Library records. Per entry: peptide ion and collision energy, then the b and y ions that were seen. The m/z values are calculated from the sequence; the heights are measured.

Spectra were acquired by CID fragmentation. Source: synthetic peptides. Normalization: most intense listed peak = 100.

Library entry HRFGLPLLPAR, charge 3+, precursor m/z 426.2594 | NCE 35
  147.587, 1 b2++
  172.108, 6 y3++
  175.119, 3 y1+
  228.650, 3 y4++
  246.156, 3 y2+
  249.632, 2 b4++
  285.192, 1 y5++
  294.167, 3 b2+
  306.174, 23 b5++
  333.719, 100 y6++
  343.209, 98 y3+
  354.701, 37 b6++
  390.261, 1 y7++
  411.243, 49 b7++
  456.293, 46 y4+
  467.785, 93 b8++
  492.305, 1 y9++
  498.257, 2 b4+
  516.311, 1 b9++
  551.830, 2 b10++
  569.377, 16 y5+
  570.356, 8 y10++
  611.341, 61 b5+
  666.430, 18 y6+
  708.394, 1 b6+
  821.478, 10 b7+
  836.535, 1 y8+
  934.562, 2 b8+
  983.604, 1 y9+

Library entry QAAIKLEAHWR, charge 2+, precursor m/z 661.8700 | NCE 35
  200.103, 5 b2+
  271.140, 18 b3+
  313.205, 3 b6++
  361.198, 21 y2+
  384.224, 12 b4+
  406.214, 2 y6++
  413.245, 1 b8++
  470.262, 28 y7++
  498.257, 23 y3+
  512.319, 6 b5+
  526.804, 15 y8++
  562.322, 39 y9++
  569.294, 52 y4+
  597.841, 21 y10++
  625.403, 12 b6+
  698.337, 57 y5+
  754.446, 12 b7+
  811.421, 100 y6+
  825.483, 6 b8+
  939.516, 73 y7+
  962.542, 9 b9+
  1052.600, 22 y8+
  1123.637, 11 y9+
  1148.621, 8 b10+
  1194.674, 2 y10+

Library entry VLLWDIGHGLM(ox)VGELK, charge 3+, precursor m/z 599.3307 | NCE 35
  195.123, 1 y3++
  213.160, 8 b2+
  223.634, 1 y4++
  260.197, 1 y2+
  273.168, 1 y5++
  326.244, 3 b3+
  346.686, 1 y6++
  389.239, 1 y3+
  403.228, 1 y7++
  431.739, 1 y8++
  446.261, 1 y4+
  467.761, 1 b8++
  496.272, 1 b9++
  500.268, 1 y9++
  512.323, 1 b4+
  528.779, 15 y10++
  545.329, 3 y5+
  552.814, 1 b10++
  585.321, 4 y11++
  626.331, 1 b11++
  627.350, 1 b5+
  642.834, 11 y12++
  675.866, 1 b12++
  692.365, 1 y6+
  704.376, 1 b13++
  735.874, 36 y13++
  740.434, 1 b6+
  768.898, 1 b14++
  792.416, 100 y14++
  797.456, 1 b7+
  805.449, 1 y7+
  848.958, 7 y15++
  862.470, 1 y8+
  934.515, 1 b8+
  991.536, 1 b9+
  999.529, 1 y9+
  1056.551, 1 y10+
  1104.620, 1 b10+
  1169.635, 1 y11+
  1251.655, 1 b11+
  1350.724, 1 b12+
  1407.745, 1 b13+

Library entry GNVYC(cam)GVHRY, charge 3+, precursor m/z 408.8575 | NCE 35
  136.074, 9 Imm-Y
  172.072, 17 b2+
  182.081, 6 y1+
  238.124, 1 y3++
  271.140, 10 b3+
  316.169, 6 y5++
  338.182, 4 y2+
  396.185, 100 y6++
  444.195, 1 b8++
  475.241, 3 y3+
  477.716, 88 y7++
  522.246, 15 b9++
  527.250, 80 y8++
  574.310, 1 y4+
  584.272, 1 y9++
  631.331, 1 y5+

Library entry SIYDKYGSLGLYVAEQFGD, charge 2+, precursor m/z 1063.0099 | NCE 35
  338.135, 7 y3+
  364.187, 2 b3+
  466.193, 14 y4+
  479.214, 6 b4+
  514.258, 1 b9++
  595.236, 11 y5+
  599.311, 1 b11++
  607.309, 11 b5+
  666.273, 42 y6+
  730.377, 2 b13++
  765.341, 43 y7+
  770.372, 29 b6+
  823.907, 5 y15++
  827.393, 43 b7+
  830.417, 5 b15++
  881.420, 13 y16++
  894.446, 11 b16++
  914.425, 27 b8+
  928.405, 88 y8+
  962.952, 36 y17++
  967.980, 40 b17++
  996.491, 12 b18++
  1019.494, 7 y18++
  1027.510, 100 b9+
  1041.489, 18 y9+
  1084.531, 9 b10+
  1098.510, 59 y10+
  1197.615, 96 b11+
  1211.594, 30 y11+
  1298.626, 21 y12+
  1355.648, 28 y13+
  1360.678, 67 b12+
  1459.747, 99 b13+
  1518.711, 19 y14+
  1530.784, 35 b14+
  1646.806, 7 y15+
  1659.826, 26 b15+
  1761.833, 6 y16+
  1787.885, 12 b16+
  1924.896, 2 y17+
  1934.953, 1 b17+

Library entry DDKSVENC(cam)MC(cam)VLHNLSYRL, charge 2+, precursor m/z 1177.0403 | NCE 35
  359.156, 1 b3+
  446.188, 1 b4+
  451.266, 4 y3+
  538.298, 16 y4+
  540.210, 1 b9++
  545.257, 2 b5+
  620.226, 1 b10++
  637.837, 1 y10++
  651.382, 14 y5+
  674.299, 5 b6+
  703.358, 1 y11++
  726.302, 1 b12++
  765.425, 39 y6+
  783.373, 2 y12++
  788.342, 3 b7+
  794.831, 1 b13++
  840.394, 5 y13++
  902.484, 78 y7+
  904.916, 5 y14++
  908.395, 2 b15++
  948.373, 5 b8+
  951.911, 2 b16++
  954.450, 9 y15++
  997.966, 35 y16++
  1015.568, 54 y8+
  1033.442, 2 b17++
  1062.013, 83 y17++
  1079.413, 4 b9+
  1111.493, 44 b18++
  1114.637, 18 y9+
  1119.527, 100 y18++
  1239.444, 3 b10+
  1274.667, 26 y10+
  1338.512, 9 b11+
  1405.708, 16 y11+
  1451.596, 13 b12+
  1565.739, 18 y12+
  1588.655, 25 b13+
  1679.781, 28 y13+
  1702.698, 9 b14+
  1808.824, 17 y14+
  1815.782, 12 b15+
  1902.814, 2 b16+
  1907.892, 5 y15+
  1994.925, 3 y16+

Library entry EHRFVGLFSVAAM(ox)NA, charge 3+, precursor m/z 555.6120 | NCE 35
  204.098, 13 y2+
  212.109, 1 b3++
  267.109, 1 b2+
  335.177, 4 b5++
  351.133, 9 y3+
  363.688, 1 b6++
  420.230, 9 b7++
  422.170, 9 y4+
  423.210, 2 b3+
  493.208, 26 y5+
  493.764, 26 b8++
  537.280, 37 b9++
  570.278, 1 b4+
  586.814, 18 b10++
  592.276, 3 y6+
  622.333, 44 b11++
  657.851, 49 b12++
  669.347, 2 b5+
  679.308, 5 y7+
  699.864, 3 y13++
  726.368, 3 b6+
  731.369, 100 b13++
  768.393, 2 y14++
  826.376, 2 y8+
  839.452, 3 b7+
  939.460, 1 y9+
  986.521, 1 b8+
  996.482, 1 y10+
  1073.553, 1 b9+
  1172.621, 1 b10+
  1243.658, 1 b11+
  1314.695, 1 b12+